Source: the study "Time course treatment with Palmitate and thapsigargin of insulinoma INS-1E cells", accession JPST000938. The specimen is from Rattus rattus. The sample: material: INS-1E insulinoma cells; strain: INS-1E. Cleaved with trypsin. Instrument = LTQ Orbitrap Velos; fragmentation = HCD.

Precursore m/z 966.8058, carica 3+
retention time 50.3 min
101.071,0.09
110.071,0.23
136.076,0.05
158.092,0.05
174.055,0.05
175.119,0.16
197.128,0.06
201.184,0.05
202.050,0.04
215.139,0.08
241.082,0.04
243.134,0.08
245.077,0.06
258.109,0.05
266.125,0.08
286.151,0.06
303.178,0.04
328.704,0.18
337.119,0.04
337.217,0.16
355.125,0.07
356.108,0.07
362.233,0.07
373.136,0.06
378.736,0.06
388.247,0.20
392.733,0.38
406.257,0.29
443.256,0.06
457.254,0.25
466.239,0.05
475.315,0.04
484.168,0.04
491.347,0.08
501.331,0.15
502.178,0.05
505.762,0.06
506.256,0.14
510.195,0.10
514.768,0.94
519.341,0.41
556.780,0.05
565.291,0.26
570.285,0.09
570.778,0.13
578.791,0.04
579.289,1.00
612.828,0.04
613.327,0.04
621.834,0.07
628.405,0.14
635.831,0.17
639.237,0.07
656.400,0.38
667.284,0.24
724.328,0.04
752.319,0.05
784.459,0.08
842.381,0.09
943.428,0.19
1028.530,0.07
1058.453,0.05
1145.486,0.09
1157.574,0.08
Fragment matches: 175.12 -> y1, 303.18 -> y2, 466.24 -> y3, 842.38 -> y6, 943.43 -> y7, 1058.45 -> y8, 1145.49 -> y9, 406.26 -> b1, 519.34 -> b2, 656.40 -> b3, 328.70 -> b3(2+), 784.46 -> b4, 392.73 -> b4(2+), 457.25 -> b5(2+), 1028.53 -> b6, 514.77 -> b6(2+), 1157.57 -> b7, 579.29 -> b7(2+), 635.83 -> b8(2+), 158.09 -> y1-NH3, 286.15 -> y2-NH3, 667.28 -> y4-NH3, 501.33 -> b2-H2O, 505.76 -> b6-H2O(2+), 506.26 -> b6-NH3(2+), 570.29 -> b7-H2O(2+), 570.78 -> b7-NH3(2+), 491.35 -> a2, 628.41 -> a3, 215.14 -> int. EL-CO, 243.13 -> int. EL, 245.08 -> int. ED, 258.11 -> int. QE, 266.13 -> int. HQ, 355.13 -> int. QED-H2O, 373.14 -> int. QED, 502.18 -> int. QEDE, 510.20 -> int. W(diox)YQ, 101.07 -> immonium Q, 110.07 -> immonium H, 136.08 -> immonium Y
Peptide call: (itraq8)-TIHQEDELIEIQSDTGTW(diox)YQR, probability 90%
Formula: C118[13C]7H192N33[15N]O45
Monoisotopic mass: 2897.3986 Da
Matched intensity: 81%
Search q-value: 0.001
Order taken from the database: I9-Q12, G16-W18